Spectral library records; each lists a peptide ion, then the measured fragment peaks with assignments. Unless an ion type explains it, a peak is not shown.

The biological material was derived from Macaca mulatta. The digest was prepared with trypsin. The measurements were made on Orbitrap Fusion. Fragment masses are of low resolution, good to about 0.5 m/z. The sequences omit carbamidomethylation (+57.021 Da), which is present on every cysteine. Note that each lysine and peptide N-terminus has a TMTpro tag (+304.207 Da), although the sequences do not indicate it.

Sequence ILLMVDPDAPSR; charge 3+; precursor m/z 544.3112
321.7 43 y(6)^2+
359.3 9 y(3)
360.3 2 y(3) M+1
379.2 15 y(7)^2+
388.3 28 b(4)^2+
418.3 2 b(1)
428.7 13 y(8)^2+
430.3 11 y(4)
431.3 2 y(4) M+1
437.8 85 b(5)^2+
494.3 8 y(9)^2+
495.3 36 b(6)^2+
531.4 5 b(2)
532.4 2 b(2) M+1
636.9 12 b(9)^2+
642.4 100 y(6)
643.4 39 y(6) M+1
644.5 48 b(3)
645.5 12 b(3) M+1
757.4 61 y(7)
758.3 22 y(7) M+1
775.6 55 b(4)
776.6 17 b(4) M+1
856.4 12 y(8)
874.6 12 b(5)
875.6 6 b(5) M+1
987.5 2 y(9)
989.7 30 b(6)
990.7 17 b(6) M+1
ID confidence: confident, 99%